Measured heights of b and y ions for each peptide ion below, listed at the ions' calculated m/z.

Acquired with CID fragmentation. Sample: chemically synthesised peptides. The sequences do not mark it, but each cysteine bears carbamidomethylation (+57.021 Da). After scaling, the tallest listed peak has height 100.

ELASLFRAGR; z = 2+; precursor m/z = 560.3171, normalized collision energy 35
{175.119, 19} = y1
{232.140, 4} = y2
{243.134, 7} = b2
{303.178, 15} = y3
{314.171, 2} = b3
{360.219, 3} = y6^2+
{401.203, 2} = b4
{403.735, 8} = y7^2+
{409.232, 1} = b7^2+
{439.254, 14} = y8^2+
{459.279, 5} = y4
{473.261, 2} = b9^2+
{495.796, 100} = y9^2+
{514.287, 1} = b5
{606.347, 10} = y5
{661.356, 1} = b6
{719.431, 4} = y6
{806.463, 5} = y7
{817.457, 11} = b7
{877.500, 6} = y8
{888.494, 2} = b8
{945.515, 32} = b9
{990.584, 1} = y9

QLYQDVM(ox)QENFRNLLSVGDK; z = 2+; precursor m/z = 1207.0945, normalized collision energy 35
{405.213, 3} = b3
{418.230, 13} = y4
{505.262, 59} = y5
{533.272, 8} = b4
{618.346, 20} = y6
{648.299, 10} = b5
{696.367, 7} = y12^2+
{731.430, 21} = y7
{747.367, 6} = b6
{760.397, 4} = y13^2+
{784.862, 5} = b12^2+
{845.473, 17} = y8
{883.449, 100} = y15^2+
{894.403, 5} = b7
{898.425, 7} = b14^2+
{940.962, 14} = y16^2+
{954.967, 5} = b15^2+
{998.483, 8} = b16^2+
{1001.574, 17} = y9
{1004.991, 17} = y17^2+
{1022.461, 10} = b8
{1048.017, 13} = b17^2+
{1076.528, 8} = b18^2+
{1086.523, 9} = y18^2+
{1143.065, 48} = y19^2+
{1148.642, 37} = y10
{1151.504, 19} = b9
{1262.685, 31} = y11
{1265.547, 1} = b10
{1391.728, 17} = y12
{1412.615, 3} = b11
{1519.786, 14} = y13
{1666.822, 19} = y14
{1682.759, 7} = b13
{1765.890, 18} = y15
{1795.843, 2} = b14
{1880.917, 4} = y16
{1908.927, 13} = b15
{1995.959, 6} = b16

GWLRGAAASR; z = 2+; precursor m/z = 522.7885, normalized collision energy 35
{175.119, 26} = y1
{238.135, 1} = y5^2+
{244.108, 54} = b2
{262.151, 6} = y2
{321.180, 1} = b6^2+
{333.188, 7} = y3
{344.696, 8} = y7^2+
{356.698, 14} = b7^2+
{357.192, 12} = b3
{401.238, 10} = y8^2+
{404.225, 17} = y4
{435.733, 3} = b9^2+
{475.262, 16} = y5
{494.278, 10} = y9^2+
{532.284, 100} = y6
{570.315, 4} = b5
{641.352, 17} = b6
{688.385, 4} = y7
{712.389, 29} = b7
{783.426, 53} = b8
{801.469, 9} = y8
{870.458, 56} = b9

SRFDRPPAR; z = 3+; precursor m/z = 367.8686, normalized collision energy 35
{122.574, 1} = b2^2+
{123.582, 1} = y2^2+
{172.108, 1} = y3^2+
{175.119, 15} = y1
{196.108, 1} = b3^2+
{220.634, 13} = y4^2+
{244.140, 7} = b2
{246.156, 3} = y2
{253.622, 1} = b4^2+
{298.685, 86} = y5^2+
{331.672, 100} = b5^2+
{343.209, 23} = y3
{356.198, 25} = y6^2+
{380.198, 6} = b6^2+
{391.209, 3} = b3
{428.725, 2} = b7^2+
{429.733, 29} = y7^2+
{440.262, 90} = y4
{464.243, 27} = b8^2+
{506.236, 43} = b4
{596.363, 1} = y5
{662.337, 2} = b5
{711.390, 1} = y6
{856.442, 1} = b7
{858.458, 1} = y7

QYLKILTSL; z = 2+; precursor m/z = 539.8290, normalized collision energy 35
{219.134, 64} = y2
{267.158, 1} = b4^2+
{292.129, 20} = b2
{320.182, 100} = y3
{380.242, 3} = b6^2+
{394.268, 5} = y7^2+
{405.213, 14} = b3
{430.766, 4} = b7^2+
{433.266, 34} = y4
{474.282, 82} = b8^2+
{475.800, 2} = y8^2+
{533.308, 4} = b4
{546.350, 27} = y5
{646.392, 5} = b5
{674.445, 64} = y6
{759.476, 26} = b6
{787.529, 61} = y7
{860.524, 20} = b7
{947.556, 7} = b8
{950.592, 4} = y8

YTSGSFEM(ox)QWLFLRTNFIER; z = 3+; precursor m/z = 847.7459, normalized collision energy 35
{265.118, 8} = b2
{304.162, 1} = y2
{352.150, 3} = b3
{390.206, 3} = y6^2+
{409.172, 5} = b4
{417.246, 2} = y3
{468.257, 20} = y7^2+
{496.204, 6} = b5
{524.799, 6} = y8^2+
{564.314, 6} = y4
{598.333, 67} = y9^2+
{643.272, 9} = b6
{654.875, 22} = y10^2+
{678.357, 7} = y5
{747.914, 39} = y11^2+
{772.315, 14} = b7
{779.405, 10} = y6
{811.944, 29} = y12^2+
{881.917, 2} = b14^2+
{885.461, 24} = y13^2+
{932.440, 5} = b15^2+
{935.506, 4} = y7
{949.983, 100} = y14^2+
{989.462, 6} = b16^2+
{1048.590, 5} = y8
{1062.996, 5} = b17^2+
{1119.538, 21} = b18^2+
{1184.059, 12} = b19^2+
{1195.658, 9} = y9
{1233.488, 5} = b10
{1308.742, 2} = y10
{1346.572, 6} = b11
{1493.641, 1} = b12
{1606.725, 1} = b13

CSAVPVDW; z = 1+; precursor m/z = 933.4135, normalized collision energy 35
{319.107, 4} = b3
{320.124, 7} = y2
{418.175, 10} = b4
{419.193, 1} = y3
{515.228, 3} = b5
{516.245, 100} = y4
{614.297, 7} = b6
{615.314, 5} = y5
{686.351, 1} = y6
{729.324, 12} = b7
{773.383, 1} = y7

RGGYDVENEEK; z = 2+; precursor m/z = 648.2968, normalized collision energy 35
{214.130, 1} = b2
{271.151, 1} = b3
{275.124, 1} = b5^2+
{276.155, 18} = y2
{324.645, 1} = y5^2+
{324.659, 1} = b6^2+
{374.180, 1} = y6^2+
{389.180, 1} = b7^2+
{405.198, 3} = y3
{434.215, 4} = b4
{446.201, 1} = b8^2+
{510.723, 10} = b9^2+
{513.225, 1} = y8^2+
{519.241, 30} = y4
{541.735, 1} = y9^2+
{549.242, 100} = b5
{575.244, 2} = b10^2+
{747.352, 51} = y6
{777.353, 62} = b7
{862.379, 2} = y7
{891.396, 24} = b8
{1020.438, 91} = b9
{1025.442, 1} = y8
{1082.464, 1} = y9
{1139.485, 5} = y10
{1149.481, 54} = b10

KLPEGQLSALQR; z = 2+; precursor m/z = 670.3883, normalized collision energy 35
{242.186, 2} = b2
{303.178, 1} = y2
{327.184, 1} = b6^2+
{339.239, 1} = b3
{344.211, 1} = y6^2+
{408.240, 1} = y7^2+
{416.262, 2} = y3
{427.243, 1} = b8^2+
{468.282, 2} = b4
{487.299, 2} = y4
{501.272, 1} = y9^2+
{519.303, 1} = b10^2+
{525.303, 2} = b5
{549.799, 100} = y10^2+
{574.331, 8} = y5
{583.332, 1} = b11^2+
{606.341, 31} = y11^2+
{653.362, 2} = b6
{687.415, 5} = y6
{766.446, 2} = b7
{815.473, 2} = y7
{853.478, 1} = b8
{872.495, 15} = y8
{924.515, 1} = b9
{1001.537, 3} = y9
{1037.599, 1} = b10
{1098.590, 37} = y10
{1165.658, 1} = b11
{1211.674, 3} = y11

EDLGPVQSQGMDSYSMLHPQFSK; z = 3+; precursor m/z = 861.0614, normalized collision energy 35
{245.077, 2} = b2
{255.140, 1} = y4^2+
{358.161, 4} = b3
{372.195, 3} = y6^2+
{381.213, 2} = y3
{415.182, 4} = b4
{428.737, 3} = y7^2+
{494.258, 6} = y8^2+
{509.272, 3} = y4
{512.235, 2} = b5
{537.774, 2} = y9^2+
{606.325, 14} = y5
{611.304, 6} = b6
{619.305, 6} = y10^2+
{662.821, 5} = y11^2+
{720.335, 5} = y12^2+
{739.362, 11} = b7
{743.383, 18} = y6
{785.855, 7} = y13^2+
{814.366, 34} = y14^2+
{826.394, 10} = b8
{856.468, 1} = y7
{878.395, 12} = y15^2+
{921.911, 98} = y16^2+
{954.453, 21} = b9
{985.940, 100} = y17^2+
{1011.474, 5} = b10
{1035.475, 9} = y18^2+
{1074.540, 7} = y9
{1084.001, 40} = y19^2+
{1112.512, 61} = y20^2+
{1142.515, 2} = b11
{1169.054, 5} = y21^2+
{1174.520, 1} = b21^2+
{1218.036, 3} = b22^2+
{1226.567, 5} = y22^2+
{1237.603, 2} = y10
{1257.542, 2} = b12
{1324.635, 3} = y11
{1344.574, 2} = b13
{1439.662, 1} = y12
{1507.637, 2} = b14

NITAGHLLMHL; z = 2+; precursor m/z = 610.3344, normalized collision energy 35
{228.134, 9} = b2
{269.161, 10} = y2
{329.182, 3} = b3
{354.195, 3} = b7^2+
{382.218, 9} = y6^2+
{400.201, 9} = y3
{400.219, 9} = b4
{410.729, 1} = y7^2+
{410.737, 1} = b8^2+
{446.247, 4} = y8^2+
{457.241, 2} = b5
{476.258, 2} = b9^2+
{496.771, 64} = y9^2+
{513.285, 8} = y4
{544.787, 100} = b10^2+
{553.313, 28} = y10^2+
{594.299, 19} = b6
{626.369, 7} = y5
{707.383, 7} = b7
{763.428, 9} = y6
{820.450, 30} = y7
{820.468, 30} = b8
{891.487, 17} = y8
{951.508, 23} = b9
{992.535, 53} = y9
{1088.567, 2} = b10